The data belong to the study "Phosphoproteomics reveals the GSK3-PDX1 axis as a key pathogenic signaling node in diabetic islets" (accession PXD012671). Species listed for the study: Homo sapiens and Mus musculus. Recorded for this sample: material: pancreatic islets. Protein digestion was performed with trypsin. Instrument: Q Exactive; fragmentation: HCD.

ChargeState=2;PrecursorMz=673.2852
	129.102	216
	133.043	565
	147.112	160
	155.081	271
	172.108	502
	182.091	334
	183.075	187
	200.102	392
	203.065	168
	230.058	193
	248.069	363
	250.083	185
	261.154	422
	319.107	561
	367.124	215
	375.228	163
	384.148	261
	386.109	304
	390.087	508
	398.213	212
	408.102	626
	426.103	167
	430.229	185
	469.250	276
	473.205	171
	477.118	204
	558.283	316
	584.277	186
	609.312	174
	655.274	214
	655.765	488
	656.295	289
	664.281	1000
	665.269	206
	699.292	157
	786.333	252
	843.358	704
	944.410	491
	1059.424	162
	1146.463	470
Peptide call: QASDTGSN(+0.98)DAHNK - confident, 98%
PTMs: deamidation on N8; Molecular formula: C51H80N18O25; Calculated mass: 1344.5542 Da; Intensity explained: 50%; Backbone bonds with an ion: 10 of 12; From protein: Calpastatin (CAST, P20810); Taxon: Homo sapiens
Identified fragments: 129.102 is y1-H2O; 147.112 is y1; 172.108 is a2; 182.091 is b2-H2O; 183.075 is b2-NH3; 200.102 is b2; 203.065 is int(SD); 261.154 is y2; 384.148 is b4-H2O; 398.213 is y3; 469.250 is y4; 584.277 is y5; 664.281 is p-H2O 2+; 786.333 is y7; 843.358 is y8; 944.410 is y9; 1059.424 is y10; 1146.463 is y11